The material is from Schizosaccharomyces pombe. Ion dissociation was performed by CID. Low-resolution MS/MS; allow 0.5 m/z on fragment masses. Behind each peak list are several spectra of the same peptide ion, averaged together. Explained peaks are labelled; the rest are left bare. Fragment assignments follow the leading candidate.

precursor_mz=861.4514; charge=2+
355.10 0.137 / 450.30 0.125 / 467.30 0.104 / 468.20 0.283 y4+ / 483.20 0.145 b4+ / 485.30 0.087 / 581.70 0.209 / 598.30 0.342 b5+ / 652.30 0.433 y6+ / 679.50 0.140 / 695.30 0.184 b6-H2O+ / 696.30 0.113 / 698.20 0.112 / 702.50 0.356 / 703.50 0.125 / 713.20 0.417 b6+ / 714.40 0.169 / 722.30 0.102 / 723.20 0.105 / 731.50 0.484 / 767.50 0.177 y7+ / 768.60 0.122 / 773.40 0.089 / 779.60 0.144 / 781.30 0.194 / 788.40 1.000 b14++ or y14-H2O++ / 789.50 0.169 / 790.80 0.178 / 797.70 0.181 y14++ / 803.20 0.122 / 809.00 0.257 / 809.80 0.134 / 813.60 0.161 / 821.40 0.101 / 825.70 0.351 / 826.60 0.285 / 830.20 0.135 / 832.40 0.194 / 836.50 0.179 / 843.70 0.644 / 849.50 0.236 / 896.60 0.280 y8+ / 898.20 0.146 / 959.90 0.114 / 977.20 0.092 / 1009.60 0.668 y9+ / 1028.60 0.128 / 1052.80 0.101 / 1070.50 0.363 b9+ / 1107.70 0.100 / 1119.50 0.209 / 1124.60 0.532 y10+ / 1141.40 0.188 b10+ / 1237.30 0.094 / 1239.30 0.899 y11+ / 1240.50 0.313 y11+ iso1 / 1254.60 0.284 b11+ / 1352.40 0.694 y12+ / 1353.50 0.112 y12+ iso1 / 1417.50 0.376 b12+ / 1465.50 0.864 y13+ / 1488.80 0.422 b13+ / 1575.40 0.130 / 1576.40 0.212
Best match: KQLIDDLEDALYASK 99%
Explained intensity: 55%
Cleavages seen: 13 of 14
Protein: 6-phosphogluconate dehydrogenase, decarboxylating (SPBC660.16, P78812)
Protein positions: 319-333
Protein's organism: Schizosaccharomyces pombe
Order not shown by the fragments: S14-K15